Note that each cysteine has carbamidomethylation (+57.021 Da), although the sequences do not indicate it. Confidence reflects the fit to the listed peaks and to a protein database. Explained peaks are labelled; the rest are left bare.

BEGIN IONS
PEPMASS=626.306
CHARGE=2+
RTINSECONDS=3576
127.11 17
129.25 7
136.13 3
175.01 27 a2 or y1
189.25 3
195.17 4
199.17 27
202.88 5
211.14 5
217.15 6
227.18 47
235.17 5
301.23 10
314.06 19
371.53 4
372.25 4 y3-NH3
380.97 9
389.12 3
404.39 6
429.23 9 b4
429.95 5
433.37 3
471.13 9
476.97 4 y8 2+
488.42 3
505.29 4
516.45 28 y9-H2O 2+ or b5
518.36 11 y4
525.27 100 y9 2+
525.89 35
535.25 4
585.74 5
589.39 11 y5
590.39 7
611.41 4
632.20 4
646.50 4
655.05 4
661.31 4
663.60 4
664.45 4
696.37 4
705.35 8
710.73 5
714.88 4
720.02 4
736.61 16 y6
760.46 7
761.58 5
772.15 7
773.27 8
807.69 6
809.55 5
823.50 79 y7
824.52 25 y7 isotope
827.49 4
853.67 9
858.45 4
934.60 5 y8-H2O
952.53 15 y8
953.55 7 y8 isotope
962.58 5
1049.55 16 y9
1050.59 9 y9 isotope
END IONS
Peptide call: AMPESFAELTR [confident]
PTMs: none
Elemental formula: C54H86N14O18S
Calculated mass: 1250.5965 Da
Intensity explained: 50%
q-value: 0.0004
Neutral mass: 1250.597 Da

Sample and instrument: Sample source (organism): Methylorubrum extorquens PA1. Sample details: strain: PA1; material: bacterial cells. Cleavage enzyme: trypsin. Spectra were acquired by HCD fragmentation; the instrument was Orbitrap Fusion. MS2 resolution: low (0.5 m/z tolerance).